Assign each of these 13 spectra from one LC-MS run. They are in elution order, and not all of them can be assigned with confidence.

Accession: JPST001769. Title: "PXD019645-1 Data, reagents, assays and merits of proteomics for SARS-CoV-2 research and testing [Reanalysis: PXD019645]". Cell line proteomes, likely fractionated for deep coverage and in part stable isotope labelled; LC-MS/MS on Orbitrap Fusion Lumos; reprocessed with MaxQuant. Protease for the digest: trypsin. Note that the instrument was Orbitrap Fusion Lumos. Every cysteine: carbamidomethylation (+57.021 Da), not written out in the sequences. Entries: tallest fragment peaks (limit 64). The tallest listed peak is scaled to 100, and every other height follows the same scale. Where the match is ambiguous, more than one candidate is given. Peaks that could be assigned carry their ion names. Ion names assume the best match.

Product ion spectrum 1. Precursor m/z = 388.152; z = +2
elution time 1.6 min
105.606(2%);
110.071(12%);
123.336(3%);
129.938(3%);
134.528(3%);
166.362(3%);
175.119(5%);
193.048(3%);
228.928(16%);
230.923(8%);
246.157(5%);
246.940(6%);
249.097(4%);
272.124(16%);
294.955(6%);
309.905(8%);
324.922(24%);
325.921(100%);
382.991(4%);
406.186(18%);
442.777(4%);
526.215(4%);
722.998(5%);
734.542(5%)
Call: unidentified

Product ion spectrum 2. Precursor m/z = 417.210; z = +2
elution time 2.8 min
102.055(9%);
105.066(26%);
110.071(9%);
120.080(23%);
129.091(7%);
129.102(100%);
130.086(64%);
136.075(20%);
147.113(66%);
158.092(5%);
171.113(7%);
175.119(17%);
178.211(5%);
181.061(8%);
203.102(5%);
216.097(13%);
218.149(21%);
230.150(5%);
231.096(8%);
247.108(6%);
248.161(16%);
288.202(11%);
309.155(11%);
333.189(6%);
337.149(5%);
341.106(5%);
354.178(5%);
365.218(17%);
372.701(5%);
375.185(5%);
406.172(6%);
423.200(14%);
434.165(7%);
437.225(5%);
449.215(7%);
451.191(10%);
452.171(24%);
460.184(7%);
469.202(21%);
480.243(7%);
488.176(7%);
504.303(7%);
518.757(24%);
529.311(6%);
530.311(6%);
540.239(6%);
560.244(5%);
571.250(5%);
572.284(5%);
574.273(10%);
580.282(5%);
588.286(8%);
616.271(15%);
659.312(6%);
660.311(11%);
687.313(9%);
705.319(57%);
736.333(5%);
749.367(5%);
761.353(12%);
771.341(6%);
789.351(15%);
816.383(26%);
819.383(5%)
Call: no reliable match

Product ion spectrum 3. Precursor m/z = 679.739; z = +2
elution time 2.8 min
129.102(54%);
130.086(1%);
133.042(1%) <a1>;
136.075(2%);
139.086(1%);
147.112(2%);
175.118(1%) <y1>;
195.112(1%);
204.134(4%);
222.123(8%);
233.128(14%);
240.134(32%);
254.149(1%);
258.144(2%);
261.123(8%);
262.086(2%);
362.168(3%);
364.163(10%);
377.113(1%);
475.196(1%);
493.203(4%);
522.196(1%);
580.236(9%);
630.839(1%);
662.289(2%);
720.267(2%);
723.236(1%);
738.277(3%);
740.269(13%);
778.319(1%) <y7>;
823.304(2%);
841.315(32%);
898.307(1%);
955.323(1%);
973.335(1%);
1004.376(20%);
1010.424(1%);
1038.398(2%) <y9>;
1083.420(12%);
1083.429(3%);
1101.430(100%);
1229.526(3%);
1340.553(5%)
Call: CCMENSQGCGR, 0.40
Looks chimeric with: EKPYTCSECGK, charge 2, m/z 679.79; its peaks: y1 at 147.11; y2 at 204.13; b2 at 258.14; y3 at 364.16; y5 at 580.24; y6 at 740.27; y7 at 841.32; y8 at 1004.38; y9 at 1101.43; y10 at 1229.53

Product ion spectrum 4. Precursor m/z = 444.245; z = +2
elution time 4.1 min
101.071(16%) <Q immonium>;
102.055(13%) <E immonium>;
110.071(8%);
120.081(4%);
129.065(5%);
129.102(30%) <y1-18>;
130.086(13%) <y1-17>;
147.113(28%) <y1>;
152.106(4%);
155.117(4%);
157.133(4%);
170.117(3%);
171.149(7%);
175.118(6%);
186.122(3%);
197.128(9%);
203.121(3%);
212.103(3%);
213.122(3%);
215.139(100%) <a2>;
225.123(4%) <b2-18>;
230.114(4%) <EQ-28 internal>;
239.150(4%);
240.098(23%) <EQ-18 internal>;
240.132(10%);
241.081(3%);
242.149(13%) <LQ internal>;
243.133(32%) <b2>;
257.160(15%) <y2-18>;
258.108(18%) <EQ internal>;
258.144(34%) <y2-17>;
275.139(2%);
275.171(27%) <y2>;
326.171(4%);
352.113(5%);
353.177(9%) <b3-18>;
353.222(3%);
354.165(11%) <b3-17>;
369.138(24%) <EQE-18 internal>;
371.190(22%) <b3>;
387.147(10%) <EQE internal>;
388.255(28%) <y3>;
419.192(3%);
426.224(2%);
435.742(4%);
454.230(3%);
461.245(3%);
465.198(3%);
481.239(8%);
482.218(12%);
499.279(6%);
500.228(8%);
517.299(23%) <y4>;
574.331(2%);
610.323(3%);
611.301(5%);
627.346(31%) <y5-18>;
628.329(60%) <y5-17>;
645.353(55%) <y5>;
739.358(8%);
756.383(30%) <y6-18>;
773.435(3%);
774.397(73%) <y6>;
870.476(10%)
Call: LEQELQK, 0.90
Formula: C38H66N10O14; Bond coverage: 6 of 6

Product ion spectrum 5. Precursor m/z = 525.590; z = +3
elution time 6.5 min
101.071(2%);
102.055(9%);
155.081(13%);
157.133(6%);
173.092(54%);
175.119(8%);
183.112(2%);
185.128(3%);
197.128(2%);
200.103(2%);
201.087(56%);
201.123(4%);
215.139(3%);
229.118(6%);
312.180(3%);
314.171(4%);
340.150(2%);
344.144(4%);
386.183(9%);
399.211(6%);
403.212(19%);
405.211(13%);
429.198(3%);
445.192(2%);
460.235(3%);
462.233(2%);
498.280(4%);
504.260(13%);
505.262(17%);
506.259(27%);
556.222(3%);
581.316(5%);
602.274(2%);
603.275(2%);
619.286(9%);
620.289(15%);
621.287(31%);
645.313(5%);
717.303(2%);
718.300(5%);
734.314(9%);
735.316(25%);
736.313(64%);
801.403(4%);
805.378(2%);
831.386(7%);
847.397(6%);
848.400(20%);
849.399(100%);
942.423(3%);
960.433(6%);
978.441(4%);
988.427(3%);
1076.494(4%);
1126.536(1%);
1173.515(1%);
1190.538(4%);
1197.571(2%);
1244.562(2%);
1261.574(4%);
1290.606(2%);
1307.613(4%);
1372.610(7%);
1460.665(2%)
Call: not identified

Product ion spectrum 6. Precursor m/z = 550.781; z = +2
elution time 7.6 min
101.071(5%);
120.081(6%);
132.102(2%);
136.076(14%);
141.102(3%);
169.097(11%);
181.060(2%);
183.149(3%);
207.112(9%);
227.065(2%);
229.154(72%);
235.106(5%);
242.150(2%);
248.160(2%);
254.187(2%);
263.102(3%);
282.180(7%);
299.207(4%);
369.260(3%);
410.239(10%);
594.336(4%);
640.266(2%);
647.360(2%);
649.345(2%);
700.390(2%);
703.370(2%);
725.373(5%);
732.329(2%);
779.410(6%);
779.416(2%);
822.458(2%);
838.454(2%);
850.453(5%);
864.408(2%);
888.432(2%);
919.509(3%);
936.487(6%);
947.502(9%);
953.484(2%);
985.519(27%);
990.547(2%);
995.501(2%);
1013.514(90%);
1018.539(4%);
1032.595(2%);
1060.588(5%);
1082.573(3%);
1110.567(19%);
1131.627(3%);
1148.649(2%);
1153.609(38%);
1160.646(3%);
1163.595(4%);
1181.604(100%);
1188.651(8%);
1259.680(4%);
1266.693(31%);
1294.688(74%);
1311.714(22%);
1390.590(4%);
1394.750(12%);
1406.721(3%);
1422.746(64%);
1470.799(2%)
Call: unassigned

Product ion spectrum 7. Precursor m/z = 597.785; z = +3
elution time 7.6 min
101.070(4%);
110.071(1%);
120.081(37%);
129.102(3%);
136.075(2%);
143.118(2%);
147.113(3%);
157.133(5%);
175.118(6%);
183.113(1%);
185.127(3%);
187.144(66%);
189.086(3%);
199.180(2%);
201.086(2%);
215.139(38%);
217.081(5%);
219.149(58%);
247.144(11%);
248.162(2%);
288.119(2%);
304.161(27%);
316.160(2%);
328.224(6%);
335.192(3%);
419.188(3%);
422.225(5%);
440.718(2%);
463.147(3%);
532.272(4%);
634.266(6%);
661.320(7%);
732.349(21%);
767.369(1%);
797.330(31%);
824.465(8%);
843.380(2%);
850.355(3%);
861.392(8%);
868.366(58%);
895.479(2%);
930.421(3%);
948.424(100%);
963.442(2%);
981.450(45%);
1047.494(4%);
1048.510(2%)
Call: unidentified

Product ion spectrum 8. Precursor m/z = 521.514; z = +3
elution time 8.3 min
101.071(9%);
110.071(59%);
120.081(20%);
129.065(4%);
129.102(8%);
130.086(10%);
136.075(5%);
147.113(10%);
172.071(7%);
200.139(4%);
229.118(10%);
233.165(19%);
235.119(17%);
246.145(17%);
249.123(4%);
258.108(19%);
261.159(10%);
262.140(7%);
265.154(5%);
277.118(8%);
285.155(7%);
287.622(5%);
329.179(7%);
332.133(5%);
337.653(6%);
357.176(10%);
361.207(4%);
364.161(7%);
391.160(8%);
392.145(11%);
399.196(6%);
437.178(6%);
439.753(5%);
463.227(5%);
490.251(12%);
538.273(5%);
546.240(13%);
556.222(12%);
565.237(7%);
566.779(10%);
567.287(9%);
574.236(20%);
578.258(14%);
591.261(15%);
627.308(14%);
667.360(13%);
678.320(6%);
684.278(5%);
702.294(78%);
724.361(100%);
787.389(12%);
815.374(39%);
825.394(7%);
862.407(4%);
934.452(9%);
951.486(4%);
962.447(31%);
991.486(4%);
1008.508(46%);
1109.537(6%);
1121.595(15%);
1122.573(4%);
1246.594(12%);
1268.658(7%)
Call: no confident match

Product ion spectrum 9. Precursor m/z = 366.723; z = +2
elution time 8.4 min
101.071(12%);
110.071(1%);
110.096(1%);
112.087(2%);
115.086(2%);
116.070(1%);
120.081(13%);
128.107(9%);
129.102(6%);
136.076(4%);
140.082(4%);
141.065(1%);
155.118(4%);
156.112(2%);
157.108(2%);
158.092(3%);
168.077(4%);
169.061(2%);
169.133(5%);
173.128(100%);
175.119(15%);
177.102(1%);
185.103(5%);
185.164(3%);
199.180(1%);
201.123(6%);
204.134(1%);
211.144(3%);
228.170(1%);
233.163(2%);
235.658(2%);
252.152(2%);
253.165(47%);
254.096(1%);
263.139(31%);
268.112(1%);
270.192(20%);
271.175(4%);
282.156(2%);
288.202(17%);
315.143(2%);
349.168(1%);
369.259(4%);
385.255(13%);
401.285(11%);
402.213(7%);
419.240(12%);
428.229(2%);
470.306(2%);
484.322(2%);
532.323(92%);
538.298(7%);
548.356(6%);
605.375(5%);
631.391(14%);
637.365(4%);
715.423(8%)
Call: none found

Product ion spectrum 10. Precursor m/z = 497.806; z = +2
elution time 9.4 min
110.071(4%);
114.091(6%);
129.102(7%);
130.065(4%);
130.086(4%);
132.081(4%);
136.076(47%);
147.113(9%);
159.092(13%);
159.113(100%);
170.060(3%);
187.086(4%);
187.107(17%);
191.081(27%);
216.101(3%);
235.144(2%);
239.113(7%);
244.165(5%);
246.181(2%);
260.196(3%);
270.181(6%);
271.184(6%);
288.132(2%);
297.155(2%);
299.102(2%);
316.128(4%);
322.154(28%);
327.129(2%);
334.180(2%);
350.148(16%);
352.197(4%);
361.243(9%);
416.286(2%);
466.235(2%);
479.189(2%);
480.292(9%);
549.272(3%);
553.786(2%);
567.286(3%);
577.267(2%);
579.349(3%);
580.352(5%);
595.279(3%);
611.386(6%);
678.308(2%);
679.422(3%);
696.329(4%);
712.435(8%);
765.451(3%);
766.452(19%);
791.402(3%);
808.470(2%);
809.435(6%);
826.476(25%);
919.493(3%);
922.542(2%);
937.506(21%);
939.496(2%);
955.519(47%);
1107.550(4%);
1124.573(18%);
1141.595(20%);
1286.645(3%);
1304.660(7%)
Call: no peptide assigned
A peptide near this m/z would explain some peaks: SVYWENTLHTLK, charge 3, m/z 497.59; its peaks: y1 at 147.11; b2 at 187.11; y2 at 260.20; y3 at 361.24; y5 at 611.39; y6 at 712.44; y7 at 826.48; y8 at 955.52; y9 at 1141.60; y10 at 1304.66

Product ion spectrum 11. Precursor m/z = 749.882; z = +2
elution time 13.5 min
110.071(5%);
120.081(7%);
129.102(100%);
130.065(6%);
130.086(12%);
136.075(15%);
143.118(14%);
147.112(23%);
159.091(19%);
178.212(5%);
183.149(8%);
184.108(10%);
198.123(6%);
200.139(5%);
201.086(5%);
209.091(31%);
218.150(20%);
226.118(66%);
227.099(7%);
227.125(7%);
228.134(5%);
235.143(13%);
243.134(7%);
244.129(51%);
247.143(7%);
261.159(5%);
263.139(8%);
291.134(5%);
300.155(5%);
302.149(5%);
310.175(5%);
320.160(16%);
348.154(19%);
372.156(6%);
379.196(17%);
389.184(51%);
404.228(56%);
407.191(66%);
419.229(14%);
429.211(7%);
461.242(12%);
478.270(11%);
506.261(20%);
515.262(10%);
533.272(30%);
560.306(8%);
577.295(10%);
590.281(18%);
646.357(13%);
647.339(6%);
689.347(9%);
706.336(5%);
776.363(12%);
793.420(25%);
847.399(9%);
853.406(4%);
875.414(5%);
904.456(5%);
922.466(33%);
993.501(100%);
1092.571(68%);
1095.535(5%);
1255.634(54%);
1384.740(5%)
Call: unassigned

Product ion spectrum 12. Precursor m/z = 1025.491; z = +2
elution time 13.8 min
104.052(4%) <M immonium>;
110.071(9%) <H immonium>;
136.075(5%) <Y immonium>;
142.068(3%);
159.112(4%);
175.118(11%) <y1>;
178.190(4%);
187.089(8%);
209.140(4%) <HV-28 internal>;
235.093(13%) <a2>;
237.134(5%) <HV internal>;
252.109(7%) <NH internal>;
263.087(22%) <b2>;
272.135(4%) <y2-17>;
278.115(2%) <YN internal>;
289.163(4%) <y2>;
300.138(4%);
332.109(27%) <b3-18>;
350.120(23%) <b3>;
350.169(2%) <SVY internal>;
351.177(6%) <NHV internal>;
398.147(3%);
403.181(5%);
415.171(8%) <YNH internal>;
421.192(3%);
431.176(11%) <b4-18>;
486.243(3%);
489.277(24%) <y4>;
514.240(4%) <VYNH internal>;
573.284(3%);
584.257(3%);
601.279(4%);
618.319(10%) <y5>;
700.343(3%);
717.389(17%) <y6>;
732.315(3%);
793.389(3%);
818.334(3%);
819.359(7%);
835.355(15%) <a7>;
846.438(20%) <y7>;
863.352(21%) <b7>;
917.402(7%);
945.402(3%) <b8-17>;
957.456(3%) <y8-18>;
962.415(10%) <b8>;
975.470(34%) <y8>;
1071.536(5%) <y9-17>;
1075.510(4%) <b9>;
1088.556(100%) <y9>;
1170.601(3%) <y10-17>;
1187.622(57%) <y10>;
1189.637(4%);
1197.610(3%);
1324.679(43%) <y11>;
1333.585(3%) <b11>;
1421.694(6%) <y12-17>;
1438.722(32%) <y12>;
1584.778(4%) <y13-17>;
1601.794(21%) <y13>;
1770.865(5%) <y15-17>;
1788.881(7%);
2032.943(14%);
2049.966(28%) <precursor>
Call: MMSVYNHVLEEVESLNR, 0.99
Formula: C87H140N24O29S2; Bond coverage: 14 of 16

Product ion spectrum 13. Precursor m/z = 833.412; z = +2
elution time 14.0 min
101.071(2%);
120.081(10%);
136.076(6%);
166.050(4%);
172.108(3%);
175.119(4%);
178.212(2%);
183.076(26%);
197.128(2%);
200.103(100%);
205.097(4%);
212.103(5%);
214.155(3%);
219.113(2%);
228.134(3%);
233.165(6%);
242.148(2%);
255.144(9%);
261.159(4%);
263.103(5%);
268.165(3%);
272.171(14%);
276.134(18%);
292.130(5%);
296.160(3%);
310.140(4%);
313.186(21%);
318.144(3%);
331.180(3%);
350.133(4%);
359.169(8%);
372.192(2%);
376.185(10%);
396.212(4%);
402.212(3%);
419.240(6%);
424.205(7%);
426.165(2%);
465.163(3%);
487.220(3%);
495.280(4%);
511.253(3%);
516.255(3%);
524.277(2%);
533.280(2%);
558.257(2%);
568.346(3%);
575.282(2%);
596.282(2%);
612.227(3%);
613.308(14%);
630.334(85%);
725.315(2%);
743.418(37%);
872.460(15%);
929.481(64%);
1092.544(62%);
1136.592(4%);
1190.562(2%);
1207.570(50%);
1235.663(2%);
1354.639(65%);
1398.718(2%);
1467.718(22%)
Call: none found